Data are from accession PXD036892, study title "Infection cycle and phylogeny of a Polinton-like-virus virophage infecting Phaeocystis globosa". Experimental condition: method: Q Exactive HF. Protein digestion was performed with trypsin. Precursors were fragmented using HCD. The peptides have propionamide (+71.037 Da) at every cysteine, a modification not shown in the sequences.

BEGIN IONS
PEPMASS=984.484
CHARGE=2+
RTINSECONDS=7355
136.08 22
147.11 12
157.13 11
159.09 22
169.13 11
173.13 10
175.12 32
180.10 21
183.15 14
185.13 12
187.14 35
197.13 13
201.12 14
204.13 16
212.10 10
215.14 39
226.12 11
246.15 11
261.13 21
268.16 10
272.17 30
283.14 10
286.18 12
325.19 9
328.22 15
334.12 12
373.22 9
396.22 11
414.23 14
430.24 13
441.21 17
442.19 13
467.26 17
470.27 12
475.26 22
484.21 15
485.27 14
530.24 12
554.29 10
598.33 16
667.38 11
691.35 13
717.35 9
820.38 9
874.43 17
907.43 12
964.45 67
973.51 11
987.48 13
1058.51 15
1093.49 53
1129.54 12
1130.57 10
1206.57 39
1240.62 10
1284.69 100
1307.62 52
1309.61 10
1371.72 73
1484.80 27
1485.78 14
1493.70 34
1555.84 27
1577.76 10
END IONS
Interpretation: TIIM(ox)WTLEGSENFGTPR
ID confidence: secure, 99%
Runners-up: none
Formula: C87H134N22O28S; Theoretical neutral mass: 1966.9459 Da; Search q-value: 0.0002; Protein: Guanine nucleotide-binding protein subunit beta-like protein (PANT1444_LOCUS20531, A0A7S0I4M9); Position in protein: 57-73; Measured neutral mass: 1966.953 Da; Order not shown by the fragments: T1-I2, S10-E11, N12-F13
Peaks accounted for: W immonium (159.09), y(1) (175.12), a(2) (187.14), b(2)-H2O (197.13), b(2) (215.14), int IM(ox) (261.13), y(2) (272.17), b(3) (328.22), int M(ox)W (334.12), y(3) (373.22), y(4) (430.24), b(4) (475.26), y(6) (691.35), y(8) (907.43), y(9) (964.45), y(10) (1093.49), y(11) (1206.57), y(12) (1307.62), y(13) (1493.70)